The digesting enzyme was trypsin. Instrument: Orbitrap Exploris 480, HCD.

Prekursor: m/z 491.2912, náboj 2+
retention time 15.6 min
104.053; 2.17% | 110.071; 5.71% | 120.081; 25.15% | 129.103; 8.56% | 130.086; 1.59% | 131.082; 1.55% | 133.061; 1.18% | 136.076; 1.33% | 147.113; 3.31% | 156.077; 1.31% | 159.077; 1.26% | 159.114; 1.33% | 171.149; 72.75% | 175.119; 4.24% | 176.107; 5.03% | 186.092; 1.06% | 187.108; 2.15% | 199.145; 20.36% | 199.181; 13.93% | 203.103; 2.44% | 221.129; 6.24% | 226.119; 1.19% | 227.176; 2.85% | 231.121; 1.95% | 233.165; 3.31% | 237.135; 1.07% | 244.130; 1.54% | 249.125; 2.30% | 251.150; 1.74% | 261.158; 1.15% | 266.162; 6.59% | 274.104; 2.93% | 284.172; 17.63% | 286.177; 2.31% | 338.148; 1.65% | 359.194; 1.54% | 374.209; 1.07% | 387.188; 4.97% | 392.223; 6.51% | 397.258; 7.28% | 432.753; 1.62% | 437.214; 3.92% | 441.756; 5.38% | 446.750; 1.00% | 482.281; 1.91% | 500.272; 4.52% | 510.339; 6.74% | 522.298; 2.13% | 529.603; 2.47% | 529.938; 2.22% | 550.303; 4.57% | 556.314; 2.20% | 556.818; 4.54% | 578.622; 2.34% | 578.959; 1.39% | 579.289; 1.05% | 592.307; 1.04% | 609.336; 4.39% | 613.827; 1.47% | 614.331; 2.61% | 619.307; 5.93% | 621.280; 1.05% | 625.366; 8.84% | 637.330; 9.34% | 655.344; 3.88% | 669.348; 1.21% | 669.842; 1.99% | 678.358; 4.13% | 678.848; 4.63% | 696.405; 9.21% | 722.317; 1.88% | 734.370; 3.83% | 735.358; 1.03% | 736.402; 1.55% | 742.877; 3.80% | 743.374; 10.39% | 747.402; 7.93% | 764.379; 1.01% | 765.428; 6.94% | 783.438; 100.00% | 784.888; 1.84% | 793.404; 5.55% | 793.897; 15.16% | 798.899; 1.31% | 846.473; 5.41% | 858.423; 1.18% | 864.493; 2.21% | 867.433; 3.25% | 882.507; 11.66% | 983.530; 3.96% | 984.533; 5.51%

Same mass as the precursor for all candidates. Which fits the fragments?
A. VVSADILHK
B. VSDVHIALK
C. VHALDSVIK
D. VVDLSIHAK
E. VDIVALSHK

Answer: A
Matched fragment ions of the b and y series: 12 for A, 4 for B, 4 for C, 6 for D and 4 for E.

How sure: secure, 99%
Peak labels:
m/z 147.11: y1
m/z 284.17: y2
m/z 397.26: y3
m/z 510.34: y4
m/z 625.37: y5
m/z 696.41: y6
m/z 783.44: y7
m/z 392.22: y7++
m/z 882.51: y8
m/z 441.76: y8++
m/z 199.15: b2
m/z 286.18: b3
m/z 129.10: y1-H2O
m/z 130.09: y1-NH3
m/z 266.16: y2-H2O
m/z 765.43: y7-H2O
m/z 864.49: y8-H2O
m/z 432.75: y8-H2O++
m/z 171.15: a2
m/z 482.28: p-H2O++
m/z 131.08: SA-CO internal
m/z 159.08: SA internal
m/z 159.11: VS-CO internal
m/z 187.11: VS internal
m/z 251.15: LH internal
m/z 274.10: SAD internal
m/z 387.19: SADI internal
m/z 110.07: H immonium
Apparently also in the isolation window: IIFTEEDKHVKESVER, 4+, precursor 490.51. Ions: y1 175.12, b2 227.18, y5 619.31, y6 747.40, y7 846.47, y8 983.53